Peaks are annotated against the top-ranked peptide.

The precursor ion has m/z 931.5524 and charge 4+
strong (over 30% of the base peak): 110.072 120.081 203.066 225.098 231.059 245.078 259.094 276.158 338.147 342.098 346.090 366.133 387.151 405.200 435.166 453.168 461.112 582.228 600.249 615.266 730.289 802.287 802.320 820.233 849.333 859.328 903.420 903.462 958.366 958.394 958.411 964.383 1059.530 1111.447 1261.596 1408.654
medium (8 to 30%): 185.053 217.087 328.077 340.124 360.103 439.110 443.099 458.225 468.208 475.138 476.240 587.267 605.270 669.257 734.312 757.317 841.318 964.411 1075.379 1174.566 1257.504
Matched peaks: 276.158 is y2; 405.200 is y3; 476.240 is y4; 605.270 is y5; 734.312 is y6; 849.333 is y7; 964.383 is y8; 1111.447 is y9; 615.266 is b6; 730.289 is b7; 1075.379 is b10; 458.225 is y4-H2O; 587.267 is y5-H2O; 346.090 is internal-DDD; 360.103 is internal-DED; 387.151 is internal-AADE; 120.081 is immonium F
Top hit: LAADEDDDDDDEEDDDEDDDDDDFDDEEAEEK
Certainty: 0.90
Molecular formula: C142H195N33O85
Theoretical neutral mass: 3722.1951 Da
Mass error: -3.9 ppm
Matched intensity: 27%
Bonds covered: 11 of 31
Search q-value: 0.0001
Species: Homo sapiens

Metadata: Sample from Homo sapiens. Conditions of this sample: strain: 201B7 induced pluripotent stem cell line (passage 32); material: cell lysate tryptic digest. The digest was prepared with trypsin. Mass spectrometer: TripleTOF 5600.